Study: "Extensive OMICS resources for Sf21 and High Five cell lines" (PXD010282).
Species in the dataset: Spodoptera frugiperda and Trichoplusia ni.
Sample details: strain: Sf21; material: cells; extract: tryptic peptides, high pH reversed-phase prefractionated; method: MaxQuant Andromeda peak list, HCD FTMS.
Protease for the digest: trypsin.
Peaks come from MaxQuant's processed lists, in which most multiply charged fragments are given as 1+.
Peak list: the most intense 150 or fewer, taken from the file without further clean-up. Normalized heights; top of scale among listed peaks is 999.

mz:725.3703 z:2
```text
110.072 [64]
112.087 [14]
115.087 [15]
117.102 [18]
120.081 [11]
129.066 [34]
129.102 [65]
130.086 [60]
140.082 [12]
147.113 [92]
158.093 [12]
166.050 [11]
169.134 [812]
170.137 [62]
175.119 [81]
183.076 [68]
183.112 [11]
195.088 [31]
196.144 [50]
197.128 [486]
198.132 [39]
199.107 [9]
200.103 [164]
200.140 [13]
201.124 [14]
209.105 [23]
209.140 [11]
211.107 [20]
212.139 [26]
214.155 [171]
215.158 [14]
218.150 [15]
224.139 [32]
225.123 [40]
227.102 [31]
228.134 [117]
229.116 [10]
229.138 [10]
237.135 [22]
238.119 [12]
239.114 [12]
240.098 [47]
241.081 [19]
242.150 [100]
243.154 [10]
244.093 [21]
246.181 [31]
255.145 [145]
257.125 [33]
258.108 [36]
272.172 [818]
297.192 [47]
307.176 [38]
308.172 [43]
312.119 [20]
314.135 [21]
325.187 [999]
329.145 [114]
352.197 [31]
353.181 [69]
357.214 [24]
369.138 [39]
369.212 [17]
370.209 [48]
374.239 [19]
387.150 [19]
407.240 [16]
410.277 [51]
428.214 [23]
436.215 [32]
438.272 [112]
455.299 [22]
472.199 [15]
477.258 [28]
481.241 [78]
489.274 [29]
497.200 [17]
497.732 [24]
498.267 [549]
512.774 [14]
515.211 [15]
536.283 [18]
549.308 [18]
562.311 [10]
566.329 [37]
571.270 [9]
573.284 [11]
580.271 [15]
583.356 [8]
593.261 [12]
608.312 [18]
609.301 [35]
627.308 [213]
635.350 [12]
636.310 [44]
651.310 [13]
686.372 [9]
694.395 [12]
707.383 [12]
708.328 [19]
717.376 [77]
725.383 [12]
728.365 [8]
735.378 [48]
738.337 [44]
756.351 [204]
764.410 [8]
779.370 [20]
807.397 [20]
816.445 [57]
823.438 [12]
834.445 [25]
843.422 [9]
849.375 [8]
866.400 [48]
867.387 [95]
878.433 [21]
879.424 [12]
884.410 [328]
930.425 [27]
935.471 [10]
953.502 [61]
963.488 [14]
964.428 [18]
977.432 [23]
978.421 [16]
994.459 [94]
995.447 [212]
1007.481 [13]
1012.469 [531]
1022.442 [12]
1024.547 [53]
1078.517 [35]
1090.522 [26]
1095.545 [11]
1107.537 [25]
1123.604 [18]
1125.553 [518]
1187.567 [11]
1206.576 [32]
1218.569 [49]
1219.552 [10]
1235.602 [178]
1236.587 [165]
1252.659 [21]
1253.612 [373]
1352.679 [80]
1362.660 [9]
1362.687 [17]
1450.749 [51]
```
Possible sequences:
1. PVQIQQEEPEPR (secure)
PTMs: none
Share of listed intensity explained: 76%
Bonds covered: 10 of 11
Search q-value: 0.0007
Measured neutral mass: 1448.726 Da
Residues whose order the peaks leave open: P9-E10
Marked peaks: 175.12 (y1) | 272.17 (y2) | 498.27 (y4) | 627.31 (y5) | 756.35 (y6) | 884.41 (y7) | 1012.47 (y8) | 1125.55 (y9) | 1253.61 (y10) | 1352.68 (y11) | 197.13 (b2) | 325.19 (b3) | 438.27 (b4) | 566.33 (b5) | 694.40 (b6) | 823.44 (b7) | 158.09 (y1-17) | 255.15 (y2-17) | 481.24 (y4-17) | 609.30 (y5-18) | 738.34 (y6-18) | 866.40 (y7-18) | 867.39 (y7-17) | 994.46 (y8-18) | 995.45 (y8-17) | 497.73 (y8-18^2+) | 1107.54 (y9-18) | 1235.60 (y10-18) | 1236.59 (y10-17) | 307.18 (b3-18) | 549.31 (b5-17) | 169.13 (a2) | 297.19 (a3) | 410.28 (a4) | 199.11 (internal-EP-28) | 200.14 (internal-VQ-28) | 214.16 (internal-QI-28) | 227.10 (internal-EP) | 228.13 (internal-VQ) | 240.10 (internal-QE-18) | 242.15 (internal-QI) | 257.13 (internal-QQ) | 258.11 (internal-QE) | 369.14 (internal-QEE-18) | 370.21 (internal-QIQ) | 387.15 (internal-QEE) | 515.21 (internal-QQEE) | 112.09 (imm(R-17)) | 170.14 (a2 isotope) | 198.13 (b2 isotope) | 215.16 (internal-QI-28 isotope) | 229.14 (internal-VQ isotope) | 243.15 (internal-QI isotope)